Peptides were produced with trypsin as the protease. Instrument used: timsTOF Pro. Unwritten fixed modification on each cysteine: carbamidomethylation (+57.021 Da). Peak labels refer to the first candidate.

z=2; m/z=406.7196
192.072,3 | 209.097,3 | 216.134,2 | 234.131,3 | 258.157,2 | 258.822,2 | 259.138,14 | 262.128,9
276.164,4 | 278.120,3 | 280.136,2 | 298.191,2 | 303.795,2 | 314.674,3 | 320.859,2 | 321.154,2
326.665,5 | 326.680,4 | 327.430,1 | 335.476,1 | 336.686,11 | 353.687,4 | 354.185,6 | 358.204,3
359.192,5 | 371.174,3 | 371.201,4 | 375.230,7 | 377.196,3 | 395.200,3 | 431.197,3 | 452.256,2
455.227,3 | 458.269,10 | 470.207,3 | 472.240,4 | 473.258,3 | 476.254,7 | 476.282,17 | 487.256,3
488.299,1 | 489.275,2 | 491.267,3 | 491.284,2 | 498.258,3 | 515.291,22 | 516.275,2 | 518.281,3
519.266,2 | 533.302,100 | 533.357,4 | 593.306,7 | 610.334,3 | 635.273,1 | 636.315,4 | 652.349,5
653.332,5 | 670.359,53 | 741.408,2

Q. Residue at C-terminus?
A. Arginine, symbol R.

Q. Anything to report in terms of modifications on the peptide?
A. No reportable modification.

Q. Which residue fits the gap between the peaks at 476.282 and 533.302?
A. The residue mass of glycine (G) is 57.021, which matches the gap of 57.020.

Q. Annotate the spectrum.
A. y2 +TR 276.164, y3 +V 375.230, y4 +T 476.282, y5 +G 533.302, y6 +H 670.359, y7 +A 741.408, y7^2 371.201, b3 +AAH 280.136, y2-H2O 258.157, y2-NH3 259.138, y3-NH3 358.204, y4-H2O 458.269, y5-H2O 515.291, y5-NH3 516.275, y6-H2O 652.349, y6-NH3 653.332, y6-H2O^2 326.680, b3-H2O 262.128, b6-H2O 519.266, int GTVT 359.192, int HGTV 395.200

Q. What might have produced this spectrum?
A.
1. AAHGTVTR - 0.99

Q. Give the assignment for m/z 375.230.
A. Ion y3 is the peak at m/z 375.230: the last 3 residues (VTR), charge 1+.

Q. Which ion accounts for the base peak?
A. mz=533.302; ion=y5; description=the last 5 residues (GTVTR), charge 1+

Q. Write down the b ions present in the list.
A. b3.